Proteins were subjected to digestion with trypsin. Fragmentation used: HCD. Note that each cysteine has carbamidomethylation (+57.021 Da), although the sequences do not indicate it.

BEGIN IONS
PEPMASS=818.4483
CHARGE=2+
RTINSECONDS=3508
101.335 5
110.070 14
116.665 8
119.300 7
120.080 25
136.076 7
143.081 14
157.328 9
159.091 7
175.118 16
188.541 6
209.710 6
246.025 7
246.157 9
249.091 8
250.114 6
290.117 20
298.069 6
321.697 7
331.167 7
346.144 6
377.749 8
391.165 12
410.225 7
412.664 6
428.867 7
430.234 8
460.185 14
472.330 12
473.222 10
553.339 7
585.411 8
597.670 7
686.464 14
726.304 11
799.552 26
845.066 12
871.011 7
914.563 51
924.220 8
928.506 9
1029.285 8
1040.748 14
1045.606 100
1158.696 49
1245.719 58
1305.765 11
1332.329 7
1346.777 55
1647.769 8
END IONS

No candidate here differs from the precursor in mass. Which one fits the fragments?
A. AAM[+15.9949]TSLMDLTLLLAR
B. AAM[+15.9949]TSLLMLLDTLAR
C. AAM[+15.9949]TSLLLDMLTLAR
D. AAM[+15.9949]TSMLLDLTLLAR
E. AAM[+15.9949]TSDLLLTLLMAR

Option A.

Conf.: very high
Peak assignments: 143.08 b2, 175.12 y1, 246.16 y2, 249.09 internal-M[+15.9949]T, 290.12 b3, 391.17 b4, 460.19 b5-H2O, 472.33 y4, 585.41 y5, 686.46 y6, 799.55 y7, 914.56 y8, 1045.61 y9, 1158.70 y10, 1245.72 y11, 1346.78 y12